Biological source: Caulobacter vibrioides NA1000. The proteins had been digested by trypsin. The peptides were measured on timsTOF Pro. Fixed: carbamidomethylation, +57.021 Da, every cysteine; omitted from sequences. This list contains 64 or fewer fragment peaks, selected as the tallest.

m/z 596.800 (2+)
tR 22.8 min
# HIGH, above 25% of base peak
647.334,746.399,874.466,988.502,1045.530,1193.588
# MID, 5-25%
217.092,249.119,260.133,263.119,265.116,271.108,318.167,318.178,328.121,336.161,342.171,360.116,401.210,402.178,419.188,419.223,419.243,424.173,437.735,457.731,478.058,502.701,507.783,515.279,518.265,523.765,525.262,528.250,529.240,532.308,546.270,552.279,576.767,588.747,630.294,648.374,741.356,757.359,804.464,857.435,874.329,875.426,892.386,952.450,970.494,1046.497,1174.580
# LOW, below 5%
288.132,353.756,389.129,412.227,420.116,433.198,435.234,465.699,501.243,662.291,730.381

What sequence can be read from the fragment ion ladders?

Precursor: m/z 596.800; charge: 2+; neutral mass: 1191.585 Da.

In the y series, reading runs from the C-terminus and begins at water plus a proton (19.018):
y ion 318.178: +299.160 = a gap, perhaps L/I + W
y ion 419.223: +101.045 = T
y ion 532.308: +113.085 = L/I
y ion 647.334: +115.026 = D
y ion 746.399: +99.065 = V
y ion 874.466: +128.067 = Q
y ion 988.502: +114.036 = a mass that would fit N, or G + G
y ion 1045.530: +57.028 = G
Spacing between the final y ion and MH+: 147.06 = F

b ions in order from the N-terminus, measured from a proton (1.007):
b ion 546.270: +545.263 = a stretch of undetermined residues
b ion 875.426: +329.156 = a stretch of undetermined residues
b ion 1046.497: +171.071 = a gap, perhaps G + N
Subtracting water and the last b ion from MH+: 128.09 = K

What the steps support is FG[114.036 Da]QVDLT[171.071 Da]K; they leave the rest open. Read L as L or I.

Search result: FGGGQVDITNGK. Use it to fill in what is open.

GG weighs 114.043, for the gap of 114.036.
NG weighs 171.064, for the gap of 171.071.
Peptide mass: 1191.588 Da (calculated).

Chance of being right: 99%
Peaks accounted for: y_3 = 318.178, y_4 = 419.223, y_5 = 532.308, y_6 = 647.334, y_7 = 746.399, y_8 = 874.466, y_8++ = 437.735, y_10 = 988.502, y_11 = 1045.530, b_6 = 546.270, b_9 = 875.426, b_11 = 1046.497, y_4-H2O = 401.210, y_5-NH3 = 515.279, y_8-NH3 = 857.435, y_9-NH3++ = 457.731, y_10-H2O = 970.494, b_6-H2O = 528.250, b_6-NH3 = 529.240, b_8-NH3 = 757.359